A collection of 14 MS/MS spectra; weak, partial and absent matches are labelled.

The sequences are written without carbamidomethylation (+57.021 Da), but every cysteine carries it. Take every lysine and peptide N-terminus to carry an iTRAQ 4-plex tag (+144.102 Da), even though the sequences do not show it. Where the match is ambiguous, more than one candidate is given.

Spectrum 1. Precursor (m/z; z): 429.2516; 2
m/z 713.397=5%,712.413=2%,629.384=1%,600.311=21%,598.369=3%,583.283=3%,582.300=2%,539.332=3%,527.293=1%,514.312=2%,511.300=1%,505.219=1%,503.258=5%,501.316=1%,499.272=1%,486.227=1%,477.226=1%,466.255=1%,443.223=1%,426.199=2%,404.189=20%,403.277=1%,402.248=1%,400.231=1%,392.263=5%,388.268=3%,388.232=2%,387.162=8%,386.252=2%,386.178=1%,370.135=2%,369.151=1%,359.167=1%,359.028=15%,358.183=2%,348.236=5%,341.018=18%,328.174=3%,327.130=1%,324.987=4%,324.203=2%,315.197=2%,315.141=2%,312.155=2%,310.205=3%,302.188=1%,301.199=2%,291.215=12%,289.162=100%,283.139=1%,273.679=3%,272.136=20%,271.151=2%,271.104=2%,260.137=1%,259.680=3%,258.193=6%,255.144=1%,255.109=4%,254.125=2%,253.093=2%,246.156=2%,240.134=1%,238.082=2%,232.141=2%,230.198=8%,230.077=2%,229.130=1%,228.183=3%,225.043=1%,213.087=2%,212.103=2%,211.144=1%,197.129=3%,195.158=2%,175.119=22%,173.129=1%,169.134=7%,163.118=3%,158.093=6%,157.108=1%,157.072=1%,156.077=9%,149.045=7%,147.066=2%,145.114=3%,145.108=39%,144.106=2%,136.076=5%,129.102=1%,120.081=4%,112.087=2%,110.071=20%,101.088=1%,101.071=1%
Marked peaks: {"y1 +R": 175.119, "y4 +GGD": 404.189, "y5 +V": 503.258, "y6 +P": 600.311, "b1 +L": 258.193, "y1-H2O": 157.108, "y1-NH3": 158.093, "y2-H2O": 272.136, "y4-H2O": 386.178, "y4-NH3": 387.162, "y5-NH3": 486.227, "y6-H2O": 582.300, "y6-NH3": 583.283, "a1": 230.198, "int GGD": 230.077, "int PVGGD": 426.199, "immonium R-NH3": 112.087, "intact tag": 145.108}
Candidates, best first:
  LPVGGDR | 0.60
  none of these | 0.40

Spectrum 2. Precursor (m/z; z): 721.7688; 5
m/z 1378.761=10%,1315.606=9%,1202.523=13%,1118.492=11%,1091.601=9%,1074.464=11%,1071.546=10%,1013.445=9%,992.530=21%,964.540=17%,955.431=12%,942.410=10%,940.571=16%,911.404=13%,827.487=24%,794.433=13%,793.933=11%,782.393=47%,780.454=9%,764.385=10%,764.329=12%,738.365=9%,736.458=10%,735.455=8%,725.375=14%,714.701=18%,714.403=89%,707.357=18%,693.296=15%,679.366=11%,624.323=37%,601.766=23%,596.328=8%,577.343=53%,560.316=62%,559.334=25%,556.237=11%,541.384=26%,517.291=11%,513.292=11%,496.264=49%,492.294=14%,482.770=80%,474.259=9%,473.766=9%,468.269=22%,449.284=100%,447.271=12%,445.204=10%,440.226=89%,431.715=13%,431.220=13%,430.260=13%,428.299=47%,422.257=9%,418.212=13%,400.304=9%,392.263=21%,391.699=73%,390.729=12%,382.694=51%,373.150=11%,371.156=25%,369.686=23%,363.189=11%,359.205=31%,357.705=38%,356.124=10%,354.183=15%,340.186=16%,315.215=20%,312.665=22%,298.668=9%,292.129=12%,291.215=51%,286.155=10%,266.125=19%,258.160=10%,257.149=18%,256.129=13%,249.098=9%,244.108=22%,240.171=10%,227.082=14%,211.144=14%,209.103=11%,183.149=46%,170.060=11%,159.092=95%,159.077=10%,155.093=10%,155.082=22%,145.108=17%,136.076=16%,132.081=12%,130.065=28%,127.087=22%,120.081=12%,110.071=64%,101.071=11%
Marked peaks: none
Candidates, best first: not identified

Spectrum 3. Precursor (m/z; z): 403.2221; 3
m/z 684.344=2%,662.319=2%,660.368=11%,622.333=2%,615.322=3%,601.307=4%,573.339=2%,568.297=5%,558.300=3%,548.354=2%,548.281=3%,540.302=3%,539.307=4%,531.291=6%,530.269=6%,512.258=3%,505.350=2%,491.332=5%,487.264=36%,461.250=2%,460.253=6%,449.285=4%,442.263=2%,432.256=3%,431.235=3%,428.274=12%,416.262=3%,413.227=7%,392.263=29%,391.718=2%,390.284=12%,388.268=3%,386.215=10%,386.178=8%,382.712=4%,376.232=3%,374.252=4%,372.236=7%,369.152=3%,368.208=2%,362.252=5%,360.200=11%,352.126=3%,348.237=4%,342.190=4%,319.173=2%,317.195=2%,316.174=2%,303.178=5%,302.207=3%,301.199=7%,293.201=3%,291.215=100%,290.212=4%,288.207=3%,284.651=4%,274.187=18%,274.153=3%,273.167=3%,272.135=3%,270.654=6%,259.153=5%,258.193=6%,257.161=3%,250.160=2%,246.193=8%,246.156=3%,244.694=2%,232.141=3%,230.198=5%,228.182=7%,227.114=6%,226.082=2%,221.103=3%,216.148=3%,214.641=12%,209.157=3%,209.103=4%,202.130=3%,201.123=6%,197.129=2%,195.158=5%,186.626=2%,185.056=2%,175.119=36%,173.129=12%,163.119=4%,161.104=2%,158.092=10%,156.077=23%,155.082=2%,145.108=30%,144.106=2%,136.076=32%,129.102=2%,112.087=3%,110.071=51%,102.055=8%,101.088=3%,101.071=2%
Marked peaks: none
Candidates, best first: unassigned

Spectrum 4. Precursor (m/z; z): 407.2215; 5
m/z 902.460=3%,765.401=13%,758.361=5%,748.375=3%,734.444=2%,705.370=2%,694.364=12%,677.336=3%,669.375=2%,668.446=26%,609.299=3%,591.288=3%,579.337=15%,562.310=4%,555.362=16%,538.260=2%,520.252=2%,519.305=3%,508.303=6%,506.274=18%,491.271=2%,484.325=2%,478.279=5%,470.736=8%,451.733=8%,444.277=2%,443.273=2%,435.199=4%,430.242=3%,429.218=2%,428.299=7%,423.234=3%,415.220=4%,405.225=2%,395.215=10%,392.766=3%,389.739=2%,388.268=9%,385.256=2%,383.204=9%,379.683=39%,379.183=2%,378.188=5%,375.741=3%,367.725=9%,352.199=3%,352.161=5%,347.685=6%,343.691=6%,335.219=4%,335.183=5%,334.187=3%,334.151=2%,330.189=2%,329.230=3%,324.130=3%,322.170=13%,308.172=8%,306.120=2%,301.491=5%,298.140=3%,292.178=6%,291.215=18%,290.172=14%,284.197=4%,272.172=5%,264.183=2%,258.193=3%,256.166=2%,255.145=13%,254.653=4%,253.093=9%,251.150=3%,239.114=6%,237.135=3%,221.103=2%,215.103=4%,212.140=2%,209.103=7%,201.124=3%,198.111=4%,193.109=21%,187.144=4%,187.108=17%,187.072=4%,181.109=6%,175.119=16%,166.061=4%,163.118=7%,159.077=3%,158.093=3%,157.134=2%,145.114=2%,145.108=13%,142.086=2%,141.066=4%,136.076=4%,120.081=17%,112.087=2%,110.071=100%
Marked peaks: none
Candidates, best first: no reliable match

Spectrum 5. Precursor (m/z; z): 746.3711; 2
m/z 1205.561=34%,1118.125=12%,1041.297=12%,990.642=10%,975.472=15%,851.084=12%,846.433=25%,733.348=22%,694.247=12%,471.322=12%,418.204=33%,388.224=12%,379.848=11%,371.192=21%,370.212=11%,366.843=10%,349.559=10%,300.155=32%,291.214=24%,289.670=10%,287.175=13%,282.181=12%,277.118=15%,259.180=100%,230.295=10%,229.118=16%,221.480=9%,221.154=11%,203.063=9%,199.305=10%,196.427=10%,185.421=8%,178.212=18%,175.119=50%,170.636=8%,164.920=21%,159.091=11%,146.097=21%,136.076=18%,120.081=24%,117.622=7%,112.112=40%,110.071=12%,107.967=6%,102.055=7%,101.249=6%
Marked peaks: none
Candidates, best first: unidentified

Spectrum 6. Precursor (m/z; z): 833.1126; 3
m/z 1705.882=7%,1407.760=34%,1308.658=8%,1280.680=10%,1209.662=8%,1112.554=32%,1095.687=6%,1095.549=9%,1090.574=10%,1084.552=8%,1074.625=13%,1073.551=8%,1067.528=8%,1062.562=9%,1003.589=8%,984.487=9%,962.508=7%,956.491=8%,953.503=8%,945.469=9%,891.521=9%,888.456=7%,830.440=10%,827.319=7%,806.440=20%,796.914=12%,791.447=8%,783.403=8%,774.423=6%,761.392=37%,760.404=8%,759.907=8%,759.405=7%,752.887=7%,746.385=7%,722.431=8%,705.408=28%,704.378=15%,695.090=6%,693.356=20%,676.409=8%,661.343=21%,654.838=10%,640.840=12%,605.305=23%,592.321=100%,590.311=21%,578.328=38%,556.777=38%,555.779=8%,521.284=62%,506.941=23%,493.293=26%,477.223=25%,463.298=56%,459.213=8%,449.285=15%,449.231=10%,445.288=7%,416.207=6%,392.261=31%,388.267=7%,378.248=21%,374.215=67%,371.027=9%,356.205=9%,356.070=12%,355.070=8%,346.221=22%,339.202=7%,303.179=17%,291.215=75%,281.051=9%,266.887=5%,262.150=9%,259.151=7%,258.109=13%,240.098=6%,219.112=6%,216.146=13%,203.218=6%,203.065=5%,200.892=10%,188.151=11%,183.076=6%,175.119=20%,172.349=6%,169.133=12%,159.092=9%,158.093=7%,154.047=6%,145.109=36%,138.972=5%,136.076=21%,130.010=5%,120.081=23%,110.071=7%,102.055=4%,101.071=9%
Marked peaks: none
Candidates, best first: unassigned

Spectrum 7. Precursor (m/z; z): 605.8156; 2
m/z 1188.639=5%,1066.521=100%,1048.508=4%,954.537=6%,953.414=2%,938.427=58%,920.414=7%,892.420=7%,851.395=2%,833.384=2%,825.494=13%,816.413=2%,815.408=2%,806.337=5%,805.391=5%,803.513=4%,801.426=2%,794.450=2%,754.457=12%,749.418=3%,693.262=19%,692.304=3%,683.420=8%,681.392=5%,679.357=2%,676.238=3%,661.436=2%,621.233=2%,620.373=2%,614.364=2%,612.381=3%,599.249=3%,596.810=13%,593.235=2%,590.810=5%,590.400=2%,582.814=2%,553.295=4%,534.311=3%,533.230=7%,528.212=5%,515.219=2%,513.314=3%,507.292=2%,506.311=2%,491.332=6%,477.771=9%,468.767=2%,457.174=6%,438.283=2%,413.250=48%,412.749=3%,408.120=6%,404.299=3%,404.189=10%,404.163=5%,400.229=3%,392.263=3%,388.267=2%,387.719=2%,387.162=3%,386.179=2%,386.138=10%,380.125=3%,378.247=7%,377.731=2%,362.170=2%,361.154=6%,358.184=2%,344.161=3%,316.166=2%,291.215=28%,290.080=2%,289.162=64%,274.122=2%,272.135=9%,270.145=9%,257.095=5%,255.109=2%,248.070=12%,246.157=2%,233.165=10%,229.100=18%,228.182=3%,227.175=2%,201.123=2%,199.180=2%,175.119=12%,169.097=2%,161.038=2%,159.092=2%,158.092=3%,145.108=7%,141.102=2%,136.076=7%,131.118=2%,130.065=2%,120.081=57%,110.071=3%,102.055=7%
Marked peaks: none
Candidates, best first: no peptide assigned

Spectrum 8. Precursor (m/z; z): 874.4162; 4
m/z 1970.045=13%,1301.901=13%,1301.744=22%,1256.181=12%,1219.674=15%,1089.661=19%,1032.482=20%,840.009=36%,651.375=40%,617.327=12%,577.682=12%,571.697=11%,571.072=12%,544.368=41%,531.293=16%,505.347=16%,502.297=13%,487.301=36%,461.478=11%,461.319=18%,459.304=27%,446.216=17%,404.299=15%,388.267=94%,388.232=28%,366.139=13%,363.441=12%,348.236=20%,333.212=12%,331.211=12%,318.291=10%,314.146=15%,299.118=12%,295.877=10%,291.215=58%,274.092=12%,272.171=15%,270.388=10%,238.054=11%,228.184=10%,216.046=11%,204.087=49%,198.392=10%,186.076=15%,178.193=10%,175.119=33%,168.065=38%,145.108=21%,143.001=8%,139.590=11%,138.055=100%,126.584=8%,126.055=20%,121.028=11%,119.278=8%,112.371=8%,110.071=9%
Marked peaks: none
Candidates, best first: unknown

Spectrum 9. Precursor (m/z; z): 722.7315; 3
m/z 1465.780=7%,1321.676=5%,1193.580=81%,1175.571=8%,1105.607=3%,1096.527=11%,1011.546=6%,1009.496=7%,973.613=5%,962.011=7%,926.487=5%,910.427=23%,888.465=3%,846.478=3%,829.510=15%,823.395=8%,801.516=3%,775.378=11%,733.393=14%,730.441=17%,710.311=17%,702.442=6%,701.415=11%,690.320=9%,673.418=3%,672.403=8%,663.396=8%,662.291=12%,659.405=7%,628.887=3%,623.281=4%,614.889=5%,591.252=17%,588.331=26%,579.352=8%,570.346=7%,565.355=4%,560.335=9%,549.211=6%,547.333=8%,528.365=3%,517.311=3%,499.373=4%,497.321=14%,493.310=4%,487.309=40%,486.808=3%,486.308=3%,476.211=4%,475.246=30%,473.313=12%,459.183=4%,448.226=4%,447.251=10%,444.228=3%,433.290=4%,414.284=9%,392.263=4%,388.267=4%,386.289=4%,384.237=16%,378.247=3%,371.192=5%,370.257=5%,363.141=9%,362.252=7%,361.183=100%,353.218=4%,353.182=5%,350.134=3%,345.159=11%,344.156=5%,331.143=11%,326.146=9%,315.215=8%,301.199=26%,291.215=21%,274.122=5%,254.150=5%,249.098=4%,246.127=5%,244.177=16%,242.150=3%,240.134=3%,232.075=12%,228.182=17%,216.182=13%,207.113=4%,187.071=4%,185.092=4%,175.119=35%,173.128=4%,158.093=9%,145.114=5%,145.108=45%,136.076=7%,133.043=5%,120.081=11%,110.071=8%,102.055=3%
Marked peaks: none
Candidates, best first: no reliable match

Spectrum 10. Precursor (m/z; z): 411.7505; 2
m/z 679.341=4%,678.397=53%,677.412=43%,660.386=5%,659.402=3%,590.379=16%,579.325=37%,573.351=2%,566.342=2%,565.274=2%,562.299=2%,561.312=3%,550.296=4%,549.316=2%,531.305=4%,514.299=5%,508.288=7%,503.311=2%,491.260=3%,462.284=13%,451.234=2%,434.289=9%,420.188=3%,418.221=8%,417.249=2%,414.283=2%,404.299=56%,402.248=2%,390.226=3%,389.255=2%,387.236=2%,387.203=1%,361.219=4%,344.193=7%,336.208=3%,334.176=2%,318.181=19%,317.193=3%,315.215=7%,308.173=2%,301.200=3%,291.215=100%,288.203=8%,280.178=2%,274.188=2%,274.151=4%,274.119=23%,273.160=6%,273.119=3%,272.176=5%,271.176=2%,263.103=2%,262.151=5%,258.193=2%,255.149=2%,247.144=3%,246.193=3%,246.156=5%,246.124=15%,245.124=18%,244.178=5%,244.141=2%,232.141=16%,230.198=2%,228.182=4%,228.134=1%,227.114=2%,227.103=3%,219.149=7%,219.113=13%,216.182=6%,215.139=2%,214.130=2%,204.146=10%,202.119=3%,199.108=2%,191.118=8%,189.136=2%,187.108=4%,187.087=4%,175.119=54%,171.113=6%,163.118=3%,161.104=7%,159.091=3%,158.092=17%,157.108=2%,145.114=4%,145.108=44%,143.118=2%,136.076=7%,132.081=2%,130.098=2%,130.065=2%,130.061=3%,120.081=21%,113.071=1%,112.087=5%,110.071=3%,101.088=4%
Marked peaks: none
Candidates, best first: not identified

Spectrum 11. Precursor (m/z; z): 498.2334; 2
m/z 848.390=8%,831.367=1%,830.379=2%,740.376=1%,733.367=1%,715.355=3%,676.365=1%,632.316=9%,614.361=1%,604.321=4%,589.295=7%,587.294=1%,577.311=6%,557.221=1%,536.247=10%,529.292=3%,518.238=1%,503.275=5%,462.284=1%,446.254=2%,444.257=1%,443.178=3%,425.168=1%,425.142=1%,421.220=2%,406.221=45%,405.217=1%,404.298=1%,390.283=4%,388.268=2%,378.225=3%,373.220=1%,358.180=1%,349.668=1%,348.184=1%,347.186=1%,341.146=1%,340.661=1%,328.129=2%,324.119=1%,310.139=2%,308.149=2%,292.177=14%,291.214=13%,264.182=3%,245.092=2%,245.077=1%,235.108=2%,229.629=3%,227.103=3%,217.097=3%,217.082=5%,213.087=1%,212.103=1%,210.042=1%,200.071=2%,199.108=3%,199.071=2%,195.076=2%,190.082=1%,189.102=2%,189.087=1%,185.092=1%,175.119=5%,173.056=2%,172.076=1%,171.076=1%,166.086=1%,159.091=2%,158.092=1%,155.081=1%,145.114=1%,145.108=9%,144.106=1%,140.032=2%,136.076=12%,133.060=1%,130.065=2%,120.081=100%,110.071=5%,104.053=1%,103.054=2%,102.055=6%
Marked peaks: none
Candidates, best first: unidentified

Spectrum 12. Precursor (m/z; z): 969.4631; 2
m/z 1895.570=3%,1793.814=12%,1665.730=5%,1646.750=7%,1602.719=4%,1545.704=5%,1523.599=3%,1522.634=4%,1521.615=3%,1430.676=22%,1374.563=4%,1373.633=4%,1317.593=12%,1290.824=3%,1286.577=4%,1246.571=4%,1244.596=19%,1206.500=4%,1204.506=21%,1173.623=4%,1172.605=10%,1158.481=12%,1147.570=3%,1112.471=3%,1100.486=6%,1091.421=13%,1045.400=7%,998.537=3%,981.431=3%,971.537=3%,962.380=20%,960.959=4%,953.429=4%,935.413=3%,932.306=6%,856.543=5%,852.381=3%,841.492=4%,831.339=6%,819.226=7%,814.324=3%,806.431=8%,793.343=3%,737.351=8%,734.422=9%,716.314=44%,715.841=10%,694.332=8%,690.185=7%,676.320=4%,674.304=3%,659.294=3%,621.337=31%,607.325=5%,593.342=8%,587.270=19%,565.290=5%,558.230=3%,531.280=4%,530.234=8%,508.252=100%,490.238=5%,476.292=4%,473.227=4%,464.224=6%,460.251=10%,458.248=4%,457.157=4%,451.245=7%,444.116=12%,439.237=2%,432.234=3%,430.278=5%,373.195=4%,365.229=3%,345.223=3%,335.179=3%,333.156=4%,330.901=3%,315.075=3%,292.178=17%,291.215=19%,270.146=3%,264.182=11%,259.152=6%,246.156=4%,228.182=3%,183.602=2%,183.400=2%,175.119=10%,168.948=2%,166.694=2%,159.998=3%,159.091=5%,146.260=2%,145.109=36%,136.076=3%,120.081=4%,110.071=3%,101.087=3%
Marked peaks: none
Candidates, best first: unknown

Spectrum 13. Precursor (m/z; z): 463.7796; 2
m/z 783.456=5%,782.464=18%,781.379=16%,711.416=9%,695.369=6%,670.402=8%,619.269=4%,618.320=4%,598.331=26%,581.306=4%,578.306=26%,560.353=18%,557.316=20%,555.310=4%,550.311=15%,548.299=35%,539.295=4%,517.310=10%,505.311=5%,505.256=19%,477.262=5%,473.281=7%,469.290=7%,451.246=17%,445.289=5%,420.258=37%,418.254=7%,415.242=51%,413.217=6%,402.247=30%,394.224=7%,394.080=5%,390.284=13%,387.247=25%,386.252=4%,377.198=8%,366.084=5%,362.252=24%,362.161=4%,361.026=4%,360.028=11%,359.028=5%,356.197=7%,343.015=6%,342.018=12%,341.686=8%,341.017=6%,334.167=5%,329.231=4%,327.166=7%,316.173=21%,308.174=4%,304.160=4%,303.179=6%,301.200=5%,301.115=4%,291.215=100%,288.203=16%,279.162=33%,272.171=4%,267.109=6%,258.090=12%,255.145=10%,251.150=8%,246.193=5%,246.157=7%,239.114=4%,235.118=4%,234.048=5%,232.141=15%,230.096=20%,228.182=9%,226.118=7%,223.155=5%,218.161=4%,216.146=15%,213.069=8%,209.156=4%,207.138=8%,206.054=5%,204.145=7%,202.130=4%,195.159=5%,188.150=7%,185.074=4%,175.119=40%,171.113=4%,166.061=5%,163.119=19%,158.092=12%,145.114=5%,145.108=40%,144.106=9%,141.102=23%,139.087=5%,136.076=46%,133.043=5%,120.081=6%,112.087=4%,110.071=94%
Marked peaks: none
Candidates, best first: unassigned

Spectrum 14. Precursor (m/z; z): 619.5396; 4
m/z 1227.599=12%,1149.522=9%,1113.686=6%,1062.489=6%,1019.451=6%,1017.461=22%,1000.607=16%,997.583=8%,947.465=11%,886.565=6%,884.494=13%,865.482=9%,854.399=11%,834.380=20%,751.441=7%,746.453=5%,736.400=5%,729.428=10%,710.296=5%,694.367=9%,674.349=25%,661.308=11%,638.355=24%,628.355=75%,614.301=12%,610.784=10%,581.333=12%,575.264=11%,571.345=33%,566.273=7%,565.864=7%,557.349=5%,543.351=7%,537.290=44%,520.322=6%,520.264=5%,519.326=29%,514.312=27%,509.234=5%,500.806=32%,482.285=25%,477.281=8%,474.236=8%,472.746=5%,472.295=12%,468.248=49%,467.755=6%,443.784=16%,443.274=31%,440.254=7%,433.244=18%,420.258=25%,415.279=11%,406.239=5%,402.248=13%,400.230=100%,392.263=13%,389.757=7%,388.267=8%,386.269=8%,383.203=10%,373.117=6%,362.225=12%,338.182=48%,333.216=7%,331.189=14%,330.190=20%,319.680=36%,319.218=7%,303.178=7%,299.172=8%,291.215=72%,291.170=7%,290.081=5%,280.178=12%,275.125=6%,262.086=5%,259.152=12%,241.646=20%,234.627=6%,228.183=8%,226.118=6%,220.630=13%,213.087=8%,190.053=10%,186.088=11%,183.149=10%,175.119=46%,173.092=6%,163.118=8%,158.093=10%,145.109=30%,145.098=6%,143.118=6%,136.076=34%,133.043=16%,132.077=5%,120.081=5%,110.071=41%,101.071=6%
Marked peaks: none
Candidates, best first: not identified

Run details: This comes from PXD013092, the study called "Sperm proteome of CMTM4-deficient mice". Sample origin: Mus musculus. Proteins were digested with trypsin. These spectra were measured on Q Exactive.